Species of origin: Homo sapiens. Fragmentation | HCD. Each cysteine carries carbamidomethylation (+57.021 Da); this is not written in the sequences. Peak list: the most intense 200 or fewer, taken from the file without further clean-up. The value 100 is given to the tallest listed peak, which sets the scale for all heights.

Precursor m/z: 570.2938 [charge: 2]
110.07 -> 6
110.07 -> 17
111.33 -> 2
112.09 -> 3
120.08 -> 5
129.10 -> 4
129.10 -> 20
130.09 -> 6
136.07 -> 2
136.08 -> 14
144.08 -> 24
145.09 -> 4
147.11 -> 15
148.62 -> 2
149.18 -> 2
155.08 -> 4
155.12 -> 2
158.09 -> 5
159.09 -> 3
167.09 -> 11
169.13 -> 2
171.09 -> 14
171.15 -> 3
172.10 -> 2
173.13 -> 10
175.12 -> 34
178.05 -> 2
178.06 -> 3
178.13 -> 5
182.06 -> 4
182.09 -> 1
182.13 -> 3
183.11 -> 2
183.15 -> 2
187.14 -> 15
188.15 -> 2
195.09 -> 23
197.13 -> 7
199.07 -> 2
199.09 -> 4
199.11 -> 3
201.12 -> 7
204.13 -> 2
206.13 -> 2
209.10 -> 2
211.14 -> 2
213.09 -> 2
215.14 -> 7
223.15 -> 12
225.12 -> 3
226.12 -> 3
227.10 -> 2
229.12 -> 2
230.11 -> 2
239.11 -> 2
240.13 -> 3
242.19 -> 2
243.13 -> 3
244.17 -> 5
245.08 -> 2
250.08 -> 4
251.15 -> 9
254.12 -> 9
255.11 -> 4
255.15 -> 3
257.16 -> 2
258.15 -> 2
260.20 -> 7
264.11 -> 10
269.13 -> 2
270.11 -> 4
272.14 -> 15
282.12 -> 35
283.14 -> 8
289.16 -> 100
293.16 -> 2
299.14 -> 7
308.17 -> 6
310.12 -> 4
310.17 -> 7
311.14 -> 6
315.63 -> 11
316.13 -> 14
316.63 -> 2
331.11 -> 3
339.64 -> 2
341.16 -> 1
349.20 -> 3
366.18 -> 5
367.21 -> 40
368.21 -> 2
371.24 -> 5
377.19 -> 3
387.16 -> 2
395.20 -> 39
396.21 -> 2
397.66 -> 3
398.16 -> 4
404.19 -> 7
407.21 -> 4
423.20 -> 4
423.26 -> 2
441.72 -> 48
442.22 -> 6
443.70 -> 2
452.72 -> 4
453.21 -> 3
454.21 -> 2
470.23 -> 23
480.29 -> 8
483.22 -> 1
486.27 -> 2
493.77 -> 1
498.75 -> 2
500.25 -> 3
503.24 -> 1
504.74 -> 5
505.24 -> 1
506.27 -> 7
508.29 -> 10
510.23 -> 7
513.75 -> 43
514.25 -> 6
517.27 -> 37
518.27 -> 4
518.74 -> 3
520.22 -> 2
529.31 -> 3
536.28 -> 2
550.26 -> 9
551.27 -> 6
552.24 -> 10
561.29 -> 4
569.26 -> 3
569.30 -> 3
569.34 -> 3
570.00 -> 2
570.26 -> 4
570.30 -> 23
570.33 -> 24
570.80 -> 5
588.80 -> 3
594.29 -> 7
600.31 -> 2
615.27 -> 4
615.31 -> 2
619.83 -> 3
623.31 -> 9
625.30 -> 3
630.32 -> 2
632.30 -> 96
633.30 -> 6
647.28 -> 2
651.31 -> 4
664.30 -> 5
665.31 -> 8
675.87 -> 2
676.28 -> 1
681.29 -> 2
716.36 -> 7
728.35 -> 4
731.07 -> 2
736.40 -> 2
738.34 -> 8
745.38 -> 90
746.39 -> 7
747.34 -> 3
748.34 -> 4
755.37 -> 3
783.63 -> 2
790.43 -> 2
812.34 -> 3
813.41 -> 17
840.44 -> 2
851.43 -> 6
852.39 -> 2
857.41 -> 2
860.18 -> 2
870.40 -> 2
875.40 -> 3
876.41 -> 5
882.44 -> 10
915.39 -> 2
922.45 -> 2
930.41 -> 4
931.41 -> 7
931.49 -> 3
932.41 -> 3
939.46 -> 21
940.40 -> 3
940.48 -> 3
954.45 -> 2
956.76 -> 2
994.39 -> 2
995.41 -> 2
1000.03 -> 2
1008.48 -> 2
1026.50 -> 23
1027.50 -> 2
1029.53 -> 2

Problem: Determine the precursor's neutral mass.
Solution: From (m/z − 1.00728) × 2 we get 1138.573 Da.

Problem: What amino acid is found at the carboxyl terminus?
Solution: Arginine, i.e. R.

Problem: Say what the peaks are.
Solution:
y_1 +R	175.12
y_2 +N	289.16
y_3 +D	404.19
y_4 +L	517.27
y_5 +D	632.30
y_6 +I	745.38
y_7 +H	882.44
y_7^2	441.72
y_8 +G	939.46
y_8^2	470.23
y_9 +S	1026.50
y_9^2	513.75
b_2 +IS	201.12
b_3 +G	258.15
b_4 +H	395.20
b_5 +I	508.29
b_6 +D	623.31
b_7 +L	736.40
b_8 +D	851.43
y_1-17	158.09
y_2-17	272.14
y_3-17	387.16
y_4-17	500.25
y_5-17	615.27
y_6-17	728.35
y_9-18	1008.48
y_9-18^2	504.74
y_9-17^2	505.24
b_2-18	183.11
b_3-18	240.13
b_4-18	377.19
a_2	173.13
a_4	367.21
a_5	480.29
parent-18^2	561.29
GH-28 internal	167.09
GH internal	195.09
HI-28 internal	223.15
ID internal	229.12
HI internal	251.15
SGH-18 internal	264.11
SGH internal	282.12
GHI internal	308.17
HID internal	366.18
GHID internal	423.20
H immonium	110.07
R-17 immonium	112.09
a_4 13C	368.21
b_4 13C	396.21
y_7^2 13C	442.22
y_9^2 13C	514.25
y_4 13C	518.27
y_5 13C	633.30
y_6 13C	746.39
y_9 13C	1027.50

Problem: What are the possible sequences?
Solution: ISGHIDLDNR
Match confidence: 99%
Alternatives: none close

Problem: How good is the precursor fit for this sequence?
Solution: From the calculated m/z, 570.2938, an error of 0.0 ppm follows.

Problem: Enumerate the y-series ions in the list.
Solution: y1, y2, y3, y4, y5, y6, y7, y8 and y9.

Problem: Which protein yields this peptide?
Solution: E3 UFM1-protein ligase 1 (UFL1, O94874), residues 165 to 174.